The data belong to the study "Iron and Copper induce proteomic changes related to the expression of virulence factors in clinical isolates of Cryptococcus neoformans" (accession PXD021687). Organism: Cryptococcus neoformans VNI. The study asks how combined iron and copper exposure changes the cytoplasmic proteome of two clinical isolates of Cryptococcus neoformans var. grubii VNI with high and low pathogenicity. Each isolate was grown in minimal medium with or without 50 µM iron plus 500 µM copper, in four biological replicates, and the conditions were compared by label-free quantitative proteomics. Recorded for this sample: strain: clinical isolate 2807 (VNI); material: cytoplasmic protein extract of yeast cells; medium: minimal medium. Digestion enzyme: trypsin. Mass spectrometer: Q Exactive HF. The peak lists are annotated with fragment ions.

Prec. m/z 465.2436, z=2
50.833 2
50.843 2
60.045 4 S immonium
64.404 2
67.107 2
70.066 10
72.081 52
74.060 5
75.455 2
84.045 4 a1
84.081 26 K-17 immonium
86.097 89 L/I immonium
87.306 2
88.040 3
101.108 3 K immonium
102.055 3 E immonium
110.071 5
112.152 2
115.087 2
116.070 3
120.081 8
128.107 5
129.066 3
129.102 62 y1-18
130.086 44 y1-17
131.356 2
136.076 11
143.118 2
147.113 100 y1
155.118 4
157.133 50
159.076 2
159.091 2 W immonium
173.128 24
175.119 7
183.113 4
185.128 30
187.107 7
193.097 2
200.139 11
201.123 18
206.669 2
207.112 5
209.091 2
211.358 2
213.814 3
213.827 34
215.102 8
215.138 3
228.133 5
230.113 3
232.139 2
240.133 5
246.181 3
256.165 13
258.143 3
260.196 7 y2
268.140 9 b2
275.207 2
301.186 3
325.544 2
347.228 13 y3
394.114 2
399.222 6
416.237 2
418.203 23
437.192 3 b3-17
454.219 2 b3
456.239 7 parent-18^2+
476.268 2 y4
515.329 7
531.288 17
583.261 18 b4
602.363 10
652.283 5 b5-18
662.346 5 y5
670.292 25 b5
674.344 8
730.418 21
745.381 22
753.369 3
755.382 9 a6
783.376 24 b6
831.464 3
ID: (-17.03)-QRWESIK (confident, 98%)
PTMs: cyclisation to pyroglutamate on the N-terminus
Theoretical neutral mass: 928.4767 Da
Precursor error: -4.3 ppm
Share of listed intensity explained: 48%
Cleavages seen: 5 of 6
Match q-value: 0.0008
Source protein: 5-methyltetrahydropteroyltriglutamate--homocysteine S-methyltransferase (CNAG_01890, J9VXF1)
Protein's organism: Cryptococcus neoformans